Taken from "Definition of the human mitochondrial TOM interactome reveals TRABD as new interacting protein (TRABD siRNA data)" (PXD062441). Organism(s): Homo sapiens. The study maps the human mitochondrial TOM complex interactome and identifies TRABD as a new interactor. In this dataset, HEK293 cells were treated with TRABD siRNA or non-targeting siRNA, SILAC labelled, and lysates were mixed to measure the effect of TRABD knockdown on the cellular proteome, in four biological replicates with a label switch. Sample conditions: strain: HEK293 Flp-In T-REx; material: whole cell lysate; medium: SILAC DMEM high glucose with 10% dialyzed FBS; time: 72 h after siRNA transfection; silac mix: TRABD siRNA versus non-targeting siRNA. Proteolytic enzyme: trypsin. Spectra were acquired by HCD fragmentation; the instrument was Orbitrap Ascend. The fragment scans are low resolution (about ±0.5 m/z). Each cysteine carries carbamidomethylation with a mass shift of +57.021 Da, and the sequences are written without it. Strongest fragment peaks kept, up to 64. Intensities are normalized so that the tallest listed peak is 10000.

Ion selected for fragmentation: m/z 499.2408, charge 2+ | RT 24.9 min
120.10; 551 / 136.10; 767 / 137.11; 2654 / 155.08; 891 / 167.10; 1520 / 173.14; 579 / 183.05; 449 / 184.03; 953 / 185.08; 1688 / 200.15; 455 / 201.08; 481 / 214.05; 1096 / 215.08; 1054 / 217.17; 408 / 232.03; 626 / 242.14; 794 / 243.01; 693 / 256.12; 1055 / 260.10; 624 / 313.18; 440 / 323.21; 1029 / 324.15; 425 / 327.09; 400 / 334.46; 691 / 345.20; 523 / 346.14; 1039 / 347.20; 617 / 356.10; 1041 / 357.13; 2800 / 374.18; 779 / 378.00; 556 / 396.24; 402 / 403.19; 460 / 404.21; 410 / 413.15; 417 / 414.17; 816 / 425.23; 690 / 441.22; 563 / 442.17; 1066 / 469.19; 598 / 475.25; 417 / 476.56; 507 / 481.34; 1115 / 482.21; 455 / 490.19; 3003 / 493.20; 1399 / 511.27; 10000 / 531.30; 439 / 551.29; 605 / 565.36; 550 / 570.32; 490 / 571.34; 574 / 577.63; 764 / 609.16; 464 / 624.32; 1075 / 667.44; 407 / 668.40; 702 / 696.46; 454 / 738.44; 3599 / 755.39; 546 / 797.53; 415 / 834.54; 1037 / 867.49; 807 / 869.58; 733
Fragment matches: 185.08 y1 +R[Label:13C(6)15N(4)], 414.17 y4 +GGD, 511.27 y5 +P, 256.12 y5++, 624.32 y6 +I, 738.44 y7 +N, 260.10 b2 +QM, 374.18 b3 +N, 167.10 y1-H2O, 396.24 y4-H2O, 493.20 y5-H2O, 242.14 b2-H2O, 356.10 b3-H2O, 469.19 b4-H2O, 232.03 a2, 346.14 a3, 357.13 y3 or b3-NH3, 490.19 parent-H2O++
Interpretation: QMNIPGGDR[Label:13C(6)15N(4)]
Confidence in the match: 0.99
Mods: a heavy SILAC label on R9
Elemental formula: C33[13C]6H66N10[15N]4O14S
Calculated mass: 996.4686 Da
Matched intensity: 52%
Backbone bonds with an ion: 5 of 8
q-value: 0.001
From protein: Testin (TES, Q9UGI8)
Residues: 205-213
Organism: Homo sapiens
Neutral mass: 996.467 Da